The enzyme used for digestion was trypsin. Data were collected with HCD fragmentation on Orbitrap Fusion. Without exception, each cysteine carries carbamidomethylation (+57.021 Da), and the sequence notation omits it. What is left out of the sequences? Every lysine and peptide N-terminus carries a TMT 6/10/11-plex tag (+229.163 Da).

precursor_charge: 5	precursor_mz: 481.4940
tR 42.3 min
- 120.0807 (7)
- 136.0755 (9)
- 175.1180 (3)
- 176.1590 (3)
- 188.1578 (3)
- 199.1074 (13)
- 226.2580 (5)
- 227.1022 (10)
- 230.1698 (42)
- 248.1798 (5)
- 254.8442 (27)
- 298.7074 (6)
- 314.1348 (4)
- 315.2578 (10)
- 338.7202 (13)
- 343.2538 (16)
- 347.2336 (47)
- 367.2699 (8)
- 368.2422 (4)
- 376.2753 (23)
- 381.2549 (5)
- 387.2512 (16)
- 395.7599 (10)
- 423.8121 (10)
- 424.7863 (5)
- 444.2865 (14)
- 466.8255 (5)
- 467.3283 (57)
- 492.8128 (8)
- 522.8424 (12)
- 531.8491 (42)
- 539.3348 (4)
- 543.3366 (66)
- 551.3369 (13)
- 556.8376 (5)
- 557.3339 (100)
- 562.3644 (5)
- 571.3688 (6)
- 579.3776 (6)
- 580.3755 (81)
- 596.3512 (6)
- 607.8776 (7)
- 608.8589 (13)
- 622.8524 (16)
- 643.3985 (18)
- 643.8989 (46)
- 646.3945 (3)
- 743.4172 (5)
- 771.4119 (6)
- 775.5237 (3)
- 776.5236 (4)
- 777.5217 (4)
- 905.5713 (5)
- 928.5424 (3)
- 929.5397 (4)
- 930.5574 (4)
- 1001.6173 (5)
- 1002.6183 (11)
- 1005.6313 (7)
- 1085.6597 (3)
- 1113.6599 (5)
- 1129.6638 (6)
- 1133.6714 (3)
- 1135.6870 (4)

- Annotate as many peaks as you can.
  {"b8(2+)": 557.3339, "y6(2+)": 580.3755, "y4(2+)": 467.3283, "b4(2+)": 347.2336, "y5(2+)": 531.8491, "intact tag": 230.1698, "y1": 376.2753, "y6(3+)": 387.2512, "b1": 343.2538, "b9(2+)": 622.8524, "b6(2+)": 444.2865, "b4-NH3(2+)": 338.7202, "internal PE-CO": 199.1074, "y5-H2O(2+)": 522.8424, "b5(2+)": 395.7599, "y3(2+)": 423.8121, "internal PE": 227.1022, "a1": 315.2578, "y2(2+)": 367.2699, "b7(2+)": 492.8128, "b3-NH3": 579.3776, "y6-H2O(2+)": 571.3688, "b3(2+)": 298.7074, "b8": 1113.6599, "internal PES": 314.1348, "a8": 1085.6597}

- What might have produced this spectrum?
  LPRPPPPEMPESLKK [0.99]

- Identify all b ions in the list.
  b1, b3, b4, b5, b6, b7, b8 and b9.